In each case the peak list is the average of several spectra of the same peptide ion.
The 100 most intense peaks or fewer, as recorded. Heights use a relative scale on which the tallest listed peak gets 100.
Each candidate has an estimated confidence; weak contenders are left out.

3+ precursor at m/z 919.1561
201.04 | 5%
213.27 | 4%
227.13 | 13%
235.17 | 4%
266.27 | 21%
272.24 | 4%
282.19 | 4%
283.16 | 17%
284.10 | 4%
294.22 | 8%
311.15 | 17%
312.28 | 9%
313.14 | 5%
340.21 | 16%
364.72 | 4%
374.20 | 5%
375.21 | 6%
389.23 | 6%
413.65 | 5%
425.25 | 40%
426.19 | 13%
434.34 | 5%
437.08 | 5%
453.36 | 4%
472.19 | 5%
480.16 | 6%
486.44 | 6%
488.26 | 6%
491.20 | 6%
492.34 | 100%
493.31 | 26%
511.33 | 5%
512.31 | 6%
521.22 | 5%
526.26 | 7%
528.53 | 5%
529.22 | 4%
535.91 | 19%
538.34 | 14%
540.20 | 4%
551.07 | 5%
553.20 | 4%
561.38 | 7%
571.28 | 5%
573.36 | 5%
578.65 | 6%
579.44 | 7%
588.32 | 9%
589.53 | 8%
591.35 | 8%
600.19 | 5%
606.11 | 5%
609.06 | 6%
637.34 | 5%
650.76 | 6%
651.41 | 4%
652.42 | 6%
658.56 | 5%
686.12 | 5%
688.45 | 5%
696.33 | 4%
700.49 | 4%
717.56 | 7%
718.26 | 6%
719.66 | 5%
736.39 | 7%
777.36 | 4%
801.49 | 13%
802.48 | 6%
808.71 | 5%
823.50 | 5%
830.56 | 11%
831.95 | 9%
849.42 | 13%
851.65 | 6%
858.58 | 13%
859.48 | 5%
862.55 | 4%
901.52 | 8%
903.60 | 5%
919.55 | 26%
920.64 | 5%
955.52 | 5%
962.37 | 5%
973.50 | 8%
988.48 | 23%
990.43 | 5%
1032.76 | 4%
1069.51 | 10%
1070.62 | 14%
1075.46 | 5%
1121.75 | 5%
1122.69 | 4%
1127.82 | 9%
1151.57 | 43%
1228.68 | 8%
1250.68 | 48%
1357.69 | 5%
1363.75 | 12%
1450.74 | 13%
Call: YFNLPTILTTSFETGPN(deam)GPLVPEL(+6)K
Estimated confidence: 99%
Lower-ranked matches: none
Calculated mass: 2754.4463 Da
Backbone bonds with an ion: 15 of 24
Organism: Escherichia coli
Assigned peaks:
ion	m/z
y2	266.27
a2	283.16
b2	311.15
b3	425.25
b3 isotope	426.19
y4	492.34
y4 isotope	493.31
b4-NH3	521.22
y10 2+	535.91
b4	538.34
y5-H2O	573.36
y5	591.35
b6	736.39
y7	801.49
y7 isotope	802.48
b7	849.42
y8	858.58
y8 isotope	859.48
y9	973.50
y10	1070.62
y11	1127.82
y12	1228.68
y13	1357.69

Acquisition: The biological source of the sample is Escherichia coli. Note that fragmentation was by HCD. The fragment scans are low resolution (about ±0.5 m/z).